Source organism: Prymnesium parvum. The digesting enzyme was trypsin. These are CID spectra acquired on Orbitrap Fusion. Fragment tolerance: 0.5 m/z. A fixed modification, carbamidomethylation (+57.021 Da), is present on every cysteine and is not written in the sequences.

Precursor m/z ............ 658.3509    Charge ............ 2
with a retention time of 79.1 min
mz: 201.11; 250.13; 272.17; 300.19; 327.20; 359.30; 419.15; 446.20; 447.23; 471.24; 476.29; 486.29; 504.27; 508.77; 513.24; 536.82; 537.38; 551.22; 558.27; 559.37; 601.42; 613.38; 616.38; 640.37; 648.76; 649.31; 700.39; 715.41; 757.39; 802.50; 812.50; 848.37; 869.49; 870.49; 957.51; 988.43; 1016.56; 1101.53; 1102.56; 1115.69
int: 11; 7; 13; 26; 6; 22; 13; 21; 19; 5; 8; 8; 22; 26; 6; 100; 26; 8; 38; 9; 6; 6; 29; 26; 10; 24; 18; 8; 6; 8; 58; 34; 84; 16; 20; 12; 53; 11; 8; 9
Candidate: AEVFGPVGLSSPR
Estimated probability: 0.99
Modifications: none | Calculated mass: 1314.6932 Da | Share of listed intensity explained: 65% | Backbone bonds with an ion: 9 of 12 | From protein: Thioredoxin domain-containing protein (AB1Y20_000819, A0AB34K6I6) | Residues: 135-147 | Organism: Prymnesium parvum | Order not fixed by the main ion series: A1-E2, S11-R13
Fragment assignments:
- 201.11: b2
- 272.17: y2 or a3
- 300.19: b3
- 359.30: y3
- 419.15: a4
- 446.20: y4
- 447.23: b4
- 476.29: a5
- 486.29: b5-H2O
- 504.27: b5
- 508.77: y10++
- 558.27: y11++
- 559.37: y5
- 601.42: b6
- 616.38: y6
- 649.31: parent-H2O++
- 700.39: b7
- 715.41: y7
- 757.39: b8
- 812.50: y8
- 869.49: y9
- 957.51: b10
- 1016.56: y10
- 1115.69: y11